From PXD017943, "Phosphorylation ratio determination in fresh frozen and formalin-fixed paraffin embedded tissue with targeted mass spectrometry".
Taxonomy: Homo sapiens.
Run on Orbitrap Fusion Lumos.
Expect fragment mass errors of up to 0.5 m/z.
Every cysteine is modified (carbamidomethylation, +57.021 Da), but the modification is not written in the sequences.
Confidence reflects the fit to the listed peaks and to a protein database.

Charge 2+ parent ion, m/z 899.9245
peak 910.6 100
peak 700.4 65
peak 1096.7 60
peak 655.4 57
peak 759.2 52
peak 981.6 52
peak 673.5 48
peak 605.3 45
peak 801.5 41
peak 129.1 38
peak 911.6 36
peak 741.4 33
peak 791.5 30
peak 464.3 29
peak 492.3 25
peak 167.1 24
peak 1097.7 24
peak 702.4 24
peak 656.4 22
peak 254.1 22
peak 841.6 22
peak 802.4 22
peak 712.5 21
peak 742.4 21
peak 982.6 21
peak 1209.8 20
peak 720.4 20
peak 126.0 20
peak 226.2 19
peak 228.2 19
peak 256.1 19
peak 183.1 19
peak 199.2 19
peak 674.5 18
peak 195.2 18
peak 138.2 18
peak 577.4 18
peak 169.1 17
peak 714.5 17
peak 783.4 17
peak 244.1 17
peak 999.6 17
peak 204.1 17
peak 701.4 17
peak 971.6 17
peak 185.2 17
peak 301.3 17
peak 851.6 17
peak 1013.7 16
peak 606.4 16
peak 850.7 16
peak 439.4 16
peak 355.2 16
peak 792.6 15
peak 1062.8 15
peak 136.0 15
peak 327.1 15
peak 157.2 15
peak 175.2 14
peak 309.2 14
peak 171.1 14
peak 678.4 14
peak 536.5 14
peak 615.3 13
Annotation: 175.2 -> y(1) | 655.4 -> y(6) | 910.6 -> y(9) | 981.6 -> y(10) | 1096.7 -> y(11) | 1209.8 -> y(12) | 759.2 -> y(15)(2+) | 157.2 -> y(1)-H2O | 185.2 -> b(2)-H3PO4 | 492.3 -> b(5)-H3PO4 | 720.4 -> b(7)-H3PO4 | 791.5 -> b(8)-H3PO4 | 605.3 -> b(6)-H3PO4 or y(12)(2+) | 656.4 -> y(6) isotope | 792.6 -> b(8)-H3PO4 isotope | 911.6 -> y(9) isotope | 982.6 -> y(10) isotope | 1097.7 -> y(11) isotope
Sequence: DS(+79.97)PPLLDAPASPPQASR, 99%
Modifications: phosphorylation on S2
Molecular formula: C74H120N21O29P
Calculated mass: 1797.8298 Da
Share of listed intensity explained: 39%
Precursor neutral mass: 1797.834 Da